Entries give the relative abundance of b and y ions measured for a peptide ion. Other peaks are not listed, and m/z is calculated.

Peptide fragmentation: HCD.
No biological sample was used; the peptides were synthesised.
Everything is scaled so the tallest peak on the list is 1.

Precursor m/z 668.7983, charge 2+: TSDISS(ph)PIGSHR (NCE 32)
175.119|0.28 y1
189.087|0.10 b2
304.114|1.00 b3
312.178|0.08 y2
399.210|0.07 y3
417.198|0.16 b4
456.231|0.43 y4
460.703|0.05 y8++
517.245|0.05 y9++
569.315|0.05 y5
574.758|0.08 y10++
666.368|0.70 y6
833.367|0.10 y7
920.399|0.31 y8
1033.483|0.06 y9
1148.510|0.08 y10

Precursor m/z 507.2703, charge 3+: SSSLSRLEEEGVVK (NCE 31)
147.113|0.14 y1
173.128|0.05 y3++
175.071|0.19 b2
246.181|0.13 y2
402.271|0.06 y4
529.796|0.02 y9++
531.314|0.04 y5
573.312|0.32 y10++
629.854|0.26 y11++
660.356|0.04 y6
673.370|1.00 y12++
716.886|0.24 y13++
789.399|0.02 y7

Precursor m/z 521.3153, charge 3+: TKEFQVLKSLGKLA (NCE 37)
203.139|1.00 y2
230.150|0.96 b2
251.173|0.02 y5++
317.663|0.15 b5++
331.234|0.28 y3
358.737|0.20 y7++
359.193|0.57 b3
367.198|0.02 b6++
388.255|0.44 y4
415.279|0.04 y8++
501.340|0.19 y5
506.261|0.20 b4
528.842|0.07 y10++
588.372|0.61 y6
602.377|0.13 y11++
634.320|0.33 b5
666.898|0.20 y12++
680.403|0.13 b12++
716.466|0.57 y7
730.945|0.04 y13++
733.388|0.37 b6
829.551|0.31 y8
846.472|0.15 b7
928.619|0.20 y9
974.567|0.04 b8
1056.678|0.06 y10

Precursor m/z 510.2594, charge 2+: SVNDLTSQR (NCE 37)
175.119|0.28 y1
187.108|0.56 b2
301.151|0.06 b3
303.178|0.09 y2
390.210|0.37 y3
416.178|0.08 b4
491.257|0.91 y4
604.341|0.76 y5
719.368|0.35 y6
833.411|1.00 y7

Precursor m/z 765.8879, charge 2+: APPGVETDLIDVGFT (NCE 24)
120.066|0.08 y1
169.097|0.14 b2
266.150|0.01 b3
267.134|0.37 y2
323.171|0.02 b4
324.155|0.17 y3
422.240|0.19 b5
423.224|0.14 y4
538.251|0.14 y5
551.282|0.09 b6
651.335|0.04 y6
652.330|0.05 b7
764.419|0.01 y7
767.357|0.08 b8
880.441|0.24 b9
980.494|0.01 y9
993.525|0.49 b10
1108.552|0.70 b11
1109.536|0.25 y10
1207.620|0.60 b12
1208.604|0.26 y11
1264.642|1.00 b13
1265.626|0.43 y12
1362.679|0.02 y13
1411.710|0.02 b14

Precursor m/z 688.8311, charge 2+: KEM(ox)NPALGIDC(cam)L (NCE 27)
132.102|0.04 y1
292.133|0.68 y2
344.160|0.03 b6++
400.702|0.04 b7++
405.180|0.06 b3
407.159|0.51 y3
429.213|0.15 b8++
485.755|0.12 b9++
519.223|0.19 b4
520.244|0.07 y4
543.268|0.08 b10++
577.265|0.29 y5
616.276|0.02 b5
623.284|0.16 b11++
687.313|0.41 b6
690.349|0.25 y6
761.386|0.02 y7
800.397|1.00 b7
857.419|0.44 b8
858.439|0.30 y8
970.503|0.80 b9
972.482|0.03 y9
1085.530|0.74 b10
1245.560|0.08 b11

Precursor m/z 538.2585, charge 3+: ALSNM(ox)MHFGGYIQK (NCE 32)
147.113|0.23 y1
185.128|0.34 b2
272.160|0.02 b3
275.171|0.19 y2
388.255|0.08 y3
475.248|0.09 y8++
503.218|0.01 b9++
540.768|0.05 y9++
551.319|0.02 y4
608.340|0.06 y5
614.286|0.14 y10++
665.362|0.27 y6
669.802|0.01 b12++
671.308|0.18 y11++
714.824|1.00 y12++
771.366|0.06 y13++
812.430|0.30 y7
949.489|0.20 y8
1080.530|0.11 y9
1227.565|0.01 y10